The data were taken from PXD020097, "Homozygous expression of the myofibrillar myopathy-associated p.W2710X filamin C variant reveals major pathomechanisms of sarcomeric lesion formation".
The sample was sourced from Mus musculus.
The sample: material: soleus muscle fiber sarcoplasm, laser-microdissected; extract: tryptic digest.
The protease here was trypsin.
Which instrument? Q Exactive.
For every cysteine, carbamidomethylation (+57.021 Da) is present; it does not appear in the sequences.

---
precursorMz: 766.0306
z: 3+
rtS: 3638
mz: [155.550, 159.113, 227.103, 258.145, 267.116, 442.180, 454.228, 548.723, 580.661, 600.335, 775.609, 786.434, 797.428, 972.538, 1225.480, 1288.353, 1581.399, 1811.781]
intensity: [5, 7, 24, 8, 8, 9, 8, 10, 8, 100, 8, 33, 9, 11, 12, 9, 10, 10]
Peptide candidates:
1. M(ox)FFASHTEEEVSVSVPEVQK, 90%
Modified residues: oxidation on M1; Chemical formula: C101H154N24O35S; Theoretical neutral mass: 2295.0729 Da; Cleavages seen: 6 of 19; Source protein: Titin (Ttn, A2ASS6); Position in protein: 10133-10152; Observed mass: 2295.070 Da
Assigned peaks: 600.34 -> y5; 786.43 -> y7; 227.10 -> internal PE; 1225.48 -> b10; 972.54 -> y9; 548.72 -> b9 2+; 442.18 -> b3; 258.15 -> y2-NH3; 267.12 -> a2; 454.23 -> internal PEVQ